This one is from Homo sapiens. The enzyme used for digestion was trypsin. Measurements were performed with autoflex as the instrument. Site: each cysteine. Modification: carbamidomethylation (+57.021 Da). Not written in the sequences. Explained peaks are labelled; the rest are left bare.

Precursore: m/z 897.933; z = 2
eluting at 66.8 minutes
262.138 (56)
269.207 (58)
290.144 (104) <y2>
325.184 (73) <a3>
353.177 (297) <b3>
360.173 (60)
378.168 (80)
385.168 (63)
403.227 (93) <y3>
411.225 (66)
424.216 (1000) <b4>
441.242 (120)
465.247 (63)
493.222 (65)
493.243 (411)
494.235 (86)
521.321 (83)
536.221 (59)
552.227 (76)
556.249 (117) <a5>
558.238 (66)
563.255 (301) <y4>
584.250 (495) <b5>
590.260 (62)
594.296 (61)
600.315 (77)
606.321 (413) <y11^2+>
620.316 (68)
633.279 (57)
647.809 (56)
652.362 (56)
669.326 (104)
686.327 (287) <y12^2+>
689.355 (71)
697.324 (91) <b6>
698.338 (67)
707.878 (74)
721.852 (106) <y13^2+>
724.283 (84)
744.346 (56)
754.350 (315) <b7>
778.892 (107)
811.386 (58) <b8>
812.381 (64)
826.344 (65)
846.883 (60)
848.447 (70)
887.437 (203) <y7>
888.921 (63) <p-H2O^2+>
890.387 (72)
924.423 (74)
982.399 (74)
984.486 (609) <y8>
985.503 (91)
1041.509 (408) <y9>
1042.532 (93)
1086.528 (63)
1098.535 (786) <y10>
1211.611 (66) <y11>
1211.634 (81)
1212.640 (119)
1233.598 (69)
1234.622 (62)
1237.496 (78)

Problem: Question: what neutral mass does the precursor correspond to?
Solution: That works out to 1793.851 Da: (m/z − 1.00728) × 2.

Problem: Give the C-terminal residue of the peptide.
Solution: Arginine, i.e. R.

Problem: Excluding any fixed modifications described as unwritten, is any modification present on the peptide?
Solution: Yes, this peptide has cyclisation to pyroglutamate on the N-terminus.

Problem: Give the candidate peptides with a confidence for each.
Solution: [Gln->pyro-Glu]-QQIACIGGPPNICLDR - 0.99

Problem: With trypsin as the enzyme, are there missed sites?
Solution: No missed sites.